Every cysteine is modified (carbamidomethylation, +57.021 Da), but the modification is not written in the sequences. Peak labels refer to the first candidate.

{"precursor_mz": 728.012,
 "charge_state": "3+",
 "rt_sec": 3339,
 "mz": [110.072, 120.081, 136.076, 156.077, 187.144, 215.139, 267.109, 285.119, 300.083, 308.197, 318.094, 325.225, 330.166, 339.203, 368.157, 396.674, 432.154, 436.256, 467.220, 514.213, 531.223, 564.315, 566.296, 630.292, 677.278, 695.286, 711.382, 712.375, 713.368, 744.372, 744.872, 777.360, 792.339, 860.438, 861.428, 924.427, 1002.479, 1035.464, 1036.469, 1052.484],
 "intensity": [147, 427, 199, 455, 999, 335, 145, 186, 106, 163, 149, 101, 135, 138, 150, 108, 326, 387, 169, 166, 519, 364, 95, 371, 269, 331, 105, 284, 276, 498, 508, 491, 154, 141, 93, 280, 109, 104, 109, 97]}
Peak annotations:
  110.072 H immonium
  120.081 F immonium
  136.076 Y immonium
  156.077 y1
  187.144 a2
  215.139 b2
  267.109 y2-H2O
  285.119 y2
  300.083 int DSD-H2O
  308.197 int PPL
  318.094 int DSD
  330.166 b3
  339.203 int PLQ
  368.157 y3-CH4SO
  432.154 y3
  436.256 int PPLQ
  514.213 b5-H2O
  531.223 y4
  564.315 int PPLQQ
  566.296 y5-CH4SO
  630.292 y5
  677.278 b6-H2O
  695.286 b6
  711.382 int PPLQQF
  712.375 y12-CH4SO²⁺
  744.372 y12²⁺
  744.872 y12²⁺ M+1
  777.360 y6
  792.339 b7
  924.427 y7
  1002.479 b9
  1035.464 y8-NH3
  1036.469 y8-NH3 M+1
  1052.484 y8
Peptide call: TLDSDYPPLQQFFVVM(+15.99)EH
Probability correct: 0.99
Chemical formula: C100H144N22O31S; Monoisotopic mass: 2181.0089 Da; Bonds covered: 13 of 17; Observed mass: 2181.014 Da

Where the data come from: Sampled organism(s): Homo sapiens. Fragmented by HCD.